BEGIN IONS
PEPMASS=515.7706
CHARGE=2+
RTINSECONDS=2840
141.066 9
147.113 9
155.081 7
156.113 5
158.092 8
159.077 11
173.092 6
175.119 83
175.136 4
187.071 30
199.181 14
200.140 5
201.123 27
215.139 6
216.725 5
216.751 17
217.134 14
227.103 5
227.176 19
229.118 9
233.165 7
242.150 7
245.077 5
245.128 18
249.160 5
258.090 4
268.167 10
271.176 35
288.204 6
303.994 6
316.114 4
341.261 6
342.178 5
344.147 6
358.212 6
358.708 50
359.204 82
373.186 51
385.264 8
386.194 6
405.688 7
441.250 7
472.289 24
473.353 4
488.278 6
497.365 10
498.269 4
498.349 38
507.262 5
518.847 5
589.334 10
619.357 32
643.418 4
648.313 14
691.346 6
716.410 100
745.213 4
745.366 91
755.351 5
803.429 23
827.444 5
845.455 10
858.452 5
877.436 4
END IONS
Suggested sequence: ATIPC[Carbamidomethyl]LAER (confidence 0.99)
Molecular formula: C43H75N13O14S
Theoretical neutral mass: 1029.5277 Da
Precursor mass error: -1.0 ppm
Matched intensity: 27%
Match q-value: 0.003
Protein: Interferon-induced GTP-binding protein Mx1 (MX1, P79135)
Protein positions: 307-315
Organism: Bos taurus
Observed mass: 1029.527 Da
Residues whose order the peaks leave open: A1-T2, L6-E8
Fragment annotation:
y1 175.119
y4 488.278
y5 648.313
y6 745.366
y6(2+) 373.186
y7 858.452
b2 173.092
y1-NH3 158.092
b2-H2O 155.081
b3-H2O 268.167
parent-NH3(2+) 507.262

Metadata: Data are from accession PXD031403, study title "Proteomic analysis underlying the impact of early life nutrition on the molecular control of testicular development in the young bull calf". Species of origin: Bos taurus. Sample details: material: testes parenchyma. Peptides were generated by digestion with trypsin. Measured on Q Exactive (HCD).